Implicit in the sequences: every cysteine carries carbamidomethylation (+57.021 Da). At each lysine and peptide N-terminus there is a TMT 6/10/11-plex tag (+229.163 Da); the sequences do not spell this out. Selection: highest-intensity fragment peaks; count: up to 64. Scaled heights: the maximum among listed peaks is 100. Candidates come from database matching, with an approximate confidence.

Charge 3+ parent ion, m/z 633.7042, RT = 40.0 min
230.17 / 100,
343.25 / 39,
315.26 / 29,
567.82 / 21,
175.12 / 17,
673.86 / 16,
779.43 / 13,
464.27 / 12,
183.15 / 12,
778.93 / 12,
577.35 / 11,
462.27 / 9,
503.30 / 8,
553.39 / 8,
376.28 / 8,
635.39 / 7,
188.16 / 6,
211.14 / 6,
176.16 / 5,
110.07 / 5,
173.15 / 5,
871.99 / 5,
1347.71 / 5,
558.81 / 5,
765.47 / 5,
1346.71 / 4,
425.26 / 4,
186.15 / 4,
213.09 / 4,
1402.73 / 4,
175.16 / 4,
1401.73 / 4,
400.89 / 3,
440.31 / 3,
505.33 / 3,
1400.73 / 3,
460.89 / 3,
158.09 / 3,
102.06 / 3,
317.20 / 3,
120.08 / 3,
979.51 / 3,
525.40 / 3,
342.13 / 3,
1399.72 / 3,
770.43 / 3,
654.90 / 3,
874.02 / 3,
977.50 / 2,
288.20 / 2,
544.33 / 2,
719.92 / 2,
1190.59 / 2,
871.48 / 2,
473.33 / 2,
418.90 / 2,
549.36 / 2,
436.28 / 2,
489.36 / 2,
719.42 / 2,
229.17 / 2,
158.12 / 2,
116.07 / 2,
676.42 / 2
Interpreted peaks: 102.06 -> imm E, 158.09 -> y1-NH3, 175.12 -> y1, 230.17 -> whole tag, 315.26 -> a1, 342.13 -> int. PDE, 343.25 -> b1, 440.31 -> b2, 462.27 -> y4, 503.30 -> y7^2, 525.40 -> a3, 544.33 -> int. EGK, 553.39 -> b3, 558.81 -> y8-H2O^2, 567.82 -> y8^2, 654.90 -> b8^2, 673.86 -> y10^2, 719.42 -> b9^2, 719.92 -> b9^2 iso1, 765.47 -> b5, 778.93 -> y12^2, 779.43 -> y12^2 iso1, 1346.71 -> y10, 1347.71 -> y10 iso1
Sequences that fit:
  LPLPDEGKEVSTR	confident
Chemical formula: C78[13C]8H145N19[15N]2O26 | Intensity explained: 66% | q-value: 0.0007 | Protein match: Tyrosine-protein phosphatase non-receptor type 21 (Ptpn21, Q62136) | Location: 867-879 | Observed mass: 1898.091 Da | Residues whose order the peaks leave open: P4-D5, G7-K8, V10-T12

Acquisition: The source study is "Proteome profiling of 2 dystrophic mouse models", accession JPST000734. Sampled organism(s): Mus musculus. Sample conditions: strain: C57BL/6 background; material: tibialis anterior muscle; health: mixed: healthy and Duchenne muscular dystrophy models; multiplexed genotypes: wild type, mdx, mdx52 (3 mice each); fraction: IEF fraction 63. Protease used: trypsin. Spectra were recorded on Q Exactive using HCD fragmentation.